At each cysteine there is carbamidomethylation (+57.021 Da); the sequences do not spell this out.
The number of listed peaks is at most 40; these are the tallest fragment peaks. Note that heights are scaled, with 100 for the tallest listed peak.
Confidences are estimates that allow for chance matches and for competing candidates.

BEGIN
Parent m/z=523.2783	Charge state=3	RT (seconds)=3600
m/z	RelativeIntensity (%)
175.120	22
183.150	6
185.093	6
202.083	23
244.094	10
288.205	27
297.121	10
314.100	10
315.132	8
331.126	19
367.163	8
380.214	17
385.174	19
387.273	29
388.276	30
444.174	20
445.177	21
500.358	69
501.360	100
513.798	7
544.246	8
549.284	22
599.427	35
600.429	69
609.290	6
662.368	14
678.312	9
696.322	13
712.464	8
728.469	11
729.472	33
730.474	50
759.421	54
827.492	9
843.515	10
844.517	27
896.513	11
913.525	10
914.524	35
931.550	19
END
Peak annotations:
* 175.120 = y(1) +R
* 288.205 = y(2) +L
* 549.284 = y(4) +CT
* 662.368 = y(5) +L
* 759.421 = y(6) +P
* 380.214 = y(6)²⁺
* 609.290 = b(5)
* 696.322 = b(6) +S
* 678.312 = b(6)-H2O
* 185.093 = a(2)
Peptide call: DPPEK[Acetyl]SIPLCTLR (fairly confident)
Modified residues: acetylation on K5 | Molecular formula: C68H114N18O22S | Theoretical neutral mass: 1566.8076 Da | Mass error: +3.5 ppm | Explained intensity: 21% | From protein: Ubiquitin-activating enzyme E1 1 (UBA1, P22515) | Taxon: Saccharomyces cerevisiae | Stretches of unproven order: D1-K5, C10-T11

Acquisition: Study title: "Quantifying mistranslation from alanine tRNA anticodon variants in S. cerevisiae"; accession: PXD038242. This sample is of Saccharomyces cerevisiae origin. Recorded for this sample: material: cells; medium: medium lacking leucine and uracil. Protein cleavage by trypsin. The instrument in this experiment was Orbitrap Eclipse; ions were fragmented by HCD.